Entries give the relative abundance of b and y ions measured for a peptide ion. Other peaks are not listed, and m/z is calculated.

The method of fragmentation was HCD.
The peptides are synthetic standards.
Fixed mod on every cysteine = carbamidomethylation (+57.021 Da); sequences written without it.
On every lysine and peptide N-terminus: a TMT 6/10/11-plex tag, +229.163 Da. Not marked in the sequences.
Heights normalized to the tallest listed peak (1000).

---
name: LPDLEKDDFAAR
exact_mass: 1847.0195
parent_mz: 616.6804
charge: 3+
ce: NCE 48
peak_list:
- [175.119, 1000, "y1"]
- [246.156, 100, "y2"]
- [290.148, 30, "y5 2+"]
- [317.193, 90, "y3"]
- [343.254, 580, "b1"]
- [440.307, 10, "b2"]
- [464.262, 750, "y4"]
- [526.290, 20, "y7 2+"]
- [555.334, 300, "b3"]
- [579.289, 270, "y5"]
- [635.376, 20, "b7 2+"]
- [647.354, 30, "y9 2+"]
- [668.418, 40, "b4"]
- [692.890, 70, "b8 2+"]
- [694.315, 40, "y6"]
- [704.867, 10, "y10 2+"]
- [753.393, 20, "y11 2+"]
- [797.461, 20, "b5"]

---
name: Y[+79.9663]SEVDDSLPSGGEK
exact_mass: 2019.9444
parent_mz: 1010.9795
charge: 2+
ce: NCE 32
peak_list:
- [376.276, 310, "y1"]
- [473.200, 150, "b1"]
- [505.318, 50, "y2"]
- [560.232, 40, "b2"]
- [562.340, 70, "y3"]
- [619.361, 130, "y4"]
- [689.274, 160, "b3"]
- [706.393, 70, "y5"]
- [788.343, 140, "b4"]
- [803.446, 1000, "y6"]
- [903.370, 380, "b5"]
- [916.530, 100, "y7"]
- [1003.562, 410, "y8"]
- [1018.397, 520, "b6"]
- [1105.429, 100, "b7"]
- [1118.589, 240, "y9"]
- [1218.513, 140, "b8"]
- [1233.616, 110, "y10"]
- [1332.684, 50, "y11"]
- [1548.759, 60, "y13"]
- [1645.683, 30, "b13"]

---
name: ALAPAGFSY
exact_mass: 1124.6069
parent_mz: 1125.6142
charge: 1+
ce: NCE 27
peak_list:
- [269.113, 10, "y2"]
- [301.207, 100, "b1"]
- [414.291, 300, "b2"]
- [485.328, 1000, "b3"]
- [582.381, 40, "b4"]
- [641.293, 360, "y6"]
- [653.418, 160, "b5"]
- [710.440, 140, "b6"]
- [712.330, 120, "y7"]
- [825.414, 30, "y8"]
- [857.508, 260, "b7"]
- [944.540, 170, "b8"]

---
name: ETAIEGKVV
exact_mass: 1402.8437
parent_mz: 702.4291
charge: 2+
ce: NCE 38
peak_list:
- [118.086, 10, "y1"]
- [359.213, 820, "b1"]
- [460.260, 460, "b2"]
- [531.298, 770, "b3"]
- [574.413, 110, "y3"]
- [594.355, 1000, "b7 2+"]
- [631.434, 690, "y4"]
- [643.890, 600, "b8 2+"]
- [644.382, 820, "b4"]
- [760.477, 450, "y5"]
- [773.424, 530, "b5"]
- [830.446, 140, "b6"]
- [873.561, 230, "y6"]
- [944.598, 190, "y7"]
- [1045.646, 300, "y8"]

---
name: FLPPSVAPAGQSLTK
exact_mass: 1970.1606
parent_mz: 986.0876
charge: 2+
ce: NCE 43
peak_list:
- [376.276, 140, "y1"]
- [377.239, 1000, "b1"]
- [477.323, 160, "y2"]
- [490.323, 380, "b2"]
- [515.808, 10, "y8 2+"]
- [587.375, 30, "b3"]
- [590.407, 60, "y3"]
- [677.440, 80, "y4"]
- [741.430, 20, "y13 2+"]
- [771.460, 30, "b5"]
- [805.498, 20, "y5"]
- [862.520, 60, "y6"]
- [870.529, 20, "b6"]
- [933.557, 30, "y7"]
- [941.566, 10, "b7"]
- [1030.609, 180, "y8"]
- [1101.646, 60, "y9"]
- [1287.747, 10, "y11"]
- [1384.800, 20, "y12"]
- [1481.853, 30, "y13"]

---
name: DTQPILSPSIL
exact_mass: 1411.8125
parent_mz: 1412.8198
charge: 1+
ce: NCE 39
peak_list:
- [245.186, 30, "y2"]
- [345.197, 490, "b1"]
- [429.271, 50, "y4"]
- [446.245, 380, "b2"]
- [574.303, 1000, "b3"]
- [671.356, 430, "b4"]
- [784.440, 400, "b5"]
- [897.524, 170, "b6"]
- [984.556, 50, "b7"]

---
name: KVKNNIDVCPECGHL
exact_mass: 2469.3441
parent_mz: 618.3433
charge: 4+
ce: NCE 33
peak_list:
- [132.102, 11, "y1"]
- [269.161, 218, "y2"]
- [294.218, 34, "b1 2+"]
- [326.182, 103, "y3"]
- [343.752, 23, "b2 2+"]
- [348.590, 23, "b3 3+"]
- [356.658, 57, "y6 2+"]
- [386.604, 23, "b4 3+"]
- [424.618, 218, "b5 3+"]
- [436.673, 23, "y7 2+"]
- [462.313, 138, "b6 3+"]
- [486.213, 126, "y4"]
- [500.655, 1000, "b7 3+"]
- [533.678, 253, "b8 3+"]
- [587.022, 402, "b9 3+"]
- [615.255, 23, "y5"]
- [636.424, 92, "b5 2+"]
- [662.387, 126, "b11 3+"]
- [692.966, 34, "b6 2+"]
- [712.308, 333, "y6"]
- [714.306, 57, "y12 2+"]
- [715.730, 34, "b12 3+"]
- [734.737, 46, "b13 3+"]
- [750.479, 356, "b7 2+"]
- [800.013, 149, "b8 2+"]
- [872.339, 57, "y7"]
- [880.029, 149, "b9 2+"]
- [971.407, 57, "y8"]
- [993.076, 23, "b11 2+"]
- [1086.434, 46, "y9"]

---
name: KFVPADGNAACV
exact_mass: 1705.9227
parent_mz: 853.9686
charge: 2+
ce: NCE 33
peak_list:
- [278.117, 650, "y2"]
- [349.154, 80, "y3"]
- [420.191, 10, "y4"]
- [558.845, 920, "b6 2+"]
- [587.355, 120, "b7 2+"]
- [587.428, 160, "b1"]
- [591.255, 10, "y6"]
- [644.377, 990, "b8 2+"]
- [679.895, 1000, "b9 2+"]
- [715.414, 550, "b10 2+"]
- [734.497, 260, "b2"]
- [795.429, 100, "b11 2+"]
- [833.565, 500, "b3"]
- [874.372, 100, "y9"]
- [1001.655, 40, "b5"]
- [1116.682, 120, "b6"]
- [1173.703, 30, "b7"]
- [1287.746, 80, "b8"]
- [1358.783, 70, "b9"]
- [1429.820, 60, "b10"]

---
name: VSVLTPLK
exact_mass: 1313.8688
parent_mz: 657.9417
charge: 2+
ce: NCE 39
peak_list:
- [329.239, 550, "b1"]
- [376.276, 560, "y1"]
- [416.271, 510, "b2"]
- [489.360, 60, "y2"]
- [515.339, 460, "b3"]
- [586.413, 1000, "y3"]
- [628.423, 440, "b4"]
- [687.460, 320, "y4"]
- [729.471, 350, "b5"]
- [800.544, 160, "y5"]
- [899.613, 40, "y6"]
- [939.608, 40, "b7"]
- [986.645, 170, "y7"]

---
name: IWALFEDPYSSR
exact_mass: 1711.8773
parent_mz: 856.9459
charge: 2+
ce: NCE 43
peak_list:
- [175.119, 160, "y1"]
- [262.151, 30, "y2"]
- [343.254, 370, "b1"]
- [349.183, 40, "y3"]
- [512.246, 20, "y4"]
- [529.334, 210, "b2"]
- [600.371, 210, "b3"]
- [609.299, 1000, "y5"]
- [713.455, 110, "b4"]
- [724.326, 20, "y6"]
- [860.523, 30, "b5"]
- [989.566, 20, "b6"]
- [1104.593, 40, "b7"]
- [1370.638, 20, "y11"]

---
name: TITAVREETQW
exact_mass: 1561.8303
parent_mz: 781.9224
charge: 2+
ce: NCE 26
peak_list:
- [205.097, 60, "y1"]
- [331.218, 370, "b1"]
- [333.156, 60, "y2"]
- [436.282, 120, "b6 2+"]
- [444.302, 200, "b2"]
- [500.803, 140, "b7 2+"]
- [545.350, 100, "b3"]
- [565.324, 360, "b8 2+"]
- [615.848, 90, "b9 2+"]
- [616.387, 130, "b4"]
- [679.878, 1000, "b10 2+"]
- [715.455, 200, "b5"]
- [848.390, 90, "y6"]
- [947.458, 40, "y7"]
- [1018.495, 60, "y8"]
- [1119.543, 200, "y9"]
- [1232.627, 110, "y10"]

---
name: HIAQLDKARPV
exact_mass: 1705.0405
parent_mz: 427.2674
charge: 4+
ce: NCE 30
peak_list:
- [118.086, 40, "y1"]
- [184.118, 80, "b1 2+"]
- [215.139, 110, "y2"]
- [240.660, 240, "b2 2+"]
- [276.179, 130, "b3 2+"]
- [340.208, 130, "b4 2+"]
- [367.229, 1000, "b1"]
- [396.750, 10, "b5 2+"]
- [400.271, 260, "y5 2+"]
- [422.264, 20, "b7 3+"]
- [442.277, 50, "y4"]
- [454.264, 20, "b6 2+"]
- [457.785, 350, "y6 2+"]
- [480.313, 320, "b2"]
- [497.977, 40, "b9 3+"]
- [514.327, 770, "y7 2+"]
- [551.350, 190, "b3"]
- [578.356, 760, "y8 2+"]
- [613.875, 480, "y9 2+"]
- [670.417, 30, "y10 2+"]
- [679.409, 50, "b4"]

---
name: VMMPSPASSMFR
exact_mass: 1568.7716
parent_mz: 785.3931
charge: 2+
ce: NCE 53
peak_list:
- [175.119, 420, "y1"]
- [322.187, 70, "y2"]
- [329.239, 1000, "b1"]
- [453.228, 20, "y3"]
- [460.279, 650, "b2"]
- [540.260, 20, "y4"]
- [591.320, 290, "b3"]
- [627.292, 20, "y5"]
- [688.372, 30, "b4"]
- [698.329, 20, "y6"]
- [775.404, 110, "b5"]
- [795.382, 30, "y7"]
- [979.467, 10, "y9"]

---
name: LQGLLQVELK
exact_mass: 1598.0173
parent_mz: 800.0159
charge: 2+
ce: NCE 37
peak_list:
- [343.254, 1000, "b1"]
- [376.276, 929, "y1"]
- [471.313, 625, "b2"]
- [489.360, 696, "y2"]
- [528.334, 500, "b3"]
- [618.402, 464, "y3"]
- [641.418, 643, "b4"]
- [717.471, 339, "y4"]
- [754.502, 428, "b5"]
- [845.529, 250, "y5"]
- [882.561, 428, "b6"]
- [958.613, 232, "y6"]
- [981.629, 196, "b7"]
- [1071.698, 54, "y7"]
- [1110.672, 268, "b8"]
- [1128.719, 214, "y8"]
- [1223.756, 89, "b9"]
- [1256.778, 143, "y9"]